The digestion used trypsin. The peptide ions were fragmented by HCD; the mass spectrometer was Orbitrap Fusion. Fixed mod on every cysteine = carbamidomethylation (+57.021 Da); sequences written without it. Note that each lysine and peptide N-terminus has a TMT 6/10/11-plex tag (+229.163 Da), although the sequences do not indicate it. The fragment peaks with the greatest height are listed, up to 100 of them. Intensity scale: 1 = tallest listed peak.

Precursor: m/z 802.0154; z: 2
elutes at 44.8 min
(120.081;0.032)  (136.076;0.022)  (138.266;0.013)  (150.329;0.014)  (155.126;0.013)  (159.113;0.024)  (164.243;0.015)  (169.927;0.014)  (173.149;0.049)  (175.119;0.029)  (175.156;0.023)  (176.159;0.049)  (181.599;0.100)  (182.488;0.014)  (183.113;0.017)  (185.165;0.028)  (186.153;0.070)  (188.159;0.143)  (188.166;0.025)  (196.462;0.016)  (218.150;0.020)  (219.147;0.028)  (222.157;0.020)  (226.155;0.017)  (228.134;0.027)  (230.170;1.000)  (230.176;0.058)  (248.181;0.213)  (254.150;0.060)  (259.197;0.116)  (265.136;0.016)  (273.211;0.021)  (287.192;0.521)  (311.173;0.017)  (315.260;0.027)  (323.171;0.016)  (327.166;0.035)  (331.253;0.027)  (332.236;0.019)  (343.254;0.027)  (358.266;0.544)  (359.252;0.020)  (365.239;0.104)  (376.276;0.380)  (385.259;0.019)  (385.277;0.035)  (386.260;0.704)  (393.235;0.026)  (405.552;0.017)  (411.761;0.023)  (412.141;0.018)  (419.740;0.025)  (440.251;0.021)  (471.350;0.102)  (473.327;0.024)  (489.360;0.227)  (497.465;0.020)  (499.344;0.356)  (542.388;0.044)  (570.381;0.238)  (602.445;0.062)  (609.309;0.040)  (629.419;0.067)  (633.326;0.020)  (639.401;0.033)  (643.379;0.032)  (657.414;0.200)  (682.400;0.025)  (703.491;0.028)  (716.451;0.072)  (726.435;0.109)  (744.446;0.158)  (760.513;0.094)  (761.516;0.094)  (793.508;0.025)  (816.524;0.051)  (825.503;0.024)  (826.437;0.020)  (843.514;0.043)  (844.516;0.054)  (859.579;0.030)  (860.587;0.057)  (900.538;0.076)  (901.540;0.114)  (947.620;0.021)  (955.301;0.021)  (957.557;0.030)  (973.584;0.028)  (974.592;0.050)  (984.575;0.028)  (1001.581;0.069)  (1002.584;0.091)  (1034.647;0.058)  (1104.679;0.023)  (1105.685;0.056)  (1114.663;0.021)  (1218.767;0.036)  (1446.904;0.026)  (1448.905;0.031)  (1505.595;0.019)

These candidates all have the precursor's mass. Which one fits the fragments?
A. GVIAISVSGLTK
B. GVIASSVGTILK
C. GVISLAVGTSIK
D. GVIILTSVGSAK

GVIASSVGTILK, candidate B. How many b and y ions does each candidate match? 6 for A, 17 for B, 7 for C and 5 for D.

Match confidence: very strong
Marked peaks: 230.17 = tag ion, 259.20 = a1, 287.19 = b1, 358.27 = a2, 359.25 = y1-NH3, 376.28 = y1, 386.26 = b2, 471.35 = a3, 489.36 = y2, 499.34 = b3, 542.39 = a4, 570.38 = b4, 602.45 = y3, 629.42 = a5, 639.40 = b5-H2O, 657.41 = b5, 703.49 = y4, 716.45 = a6, 726.44 = b6-H2O, 744.45 = b6, 760.51 = y5, 793.51 = precursor-NH3++, 825.50 = b7-H2O, 843.51 = b7, 859.58 = y6, 900.54 = b8, 973.58 = a9, 1001.58 = b9, 1104.68 = y9, 1114.66 = b10